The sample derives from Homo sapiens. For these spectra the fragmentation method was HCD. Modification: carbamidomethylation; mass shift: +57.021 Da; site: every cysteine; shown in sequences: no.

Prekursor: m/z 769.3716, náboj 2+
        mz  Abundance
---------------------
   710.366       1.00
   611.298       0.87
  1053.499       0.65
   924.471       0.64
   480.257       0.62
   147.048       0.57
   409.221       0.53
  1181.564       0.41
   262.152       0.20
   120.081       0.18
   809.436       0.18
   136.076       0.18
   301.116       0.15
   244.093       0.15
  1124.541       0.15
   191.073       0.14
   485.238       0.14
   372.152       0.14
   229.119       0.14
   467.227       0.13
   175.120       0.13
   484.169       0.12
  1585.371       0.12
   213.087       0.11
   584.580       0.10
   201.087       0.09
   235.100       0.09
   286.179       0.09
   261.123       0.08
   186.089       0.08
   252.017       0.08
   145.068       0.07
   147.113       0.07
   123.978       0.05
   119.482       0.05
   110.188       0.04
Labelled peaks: 710.366 = y6, 611.298 = y5, 1053.499 = y9, 924.471 = y8, 480.257 = y4, 409.221 = y3, 1181.564 = y11, 262.152 = y2, 120.081 = imm. F, 809.436 = y7, 301.116 = internal DQG, 244.093 = internal DQ, 1124.541 = y10, 485.238 = b5, 372.152 = internal DQGA, 229.119 = b2, 467.227 = b5-H2O, 175.120 = y1, 201.087 = internal AE, 186.089 = internal QG
Interpretation: IDQGAEDVVMAFSR (prob. 99%)
PTMs: none; Elemental formula: C65H104N18O23S; Error: +2.9 ppm; Species: Homo sapiens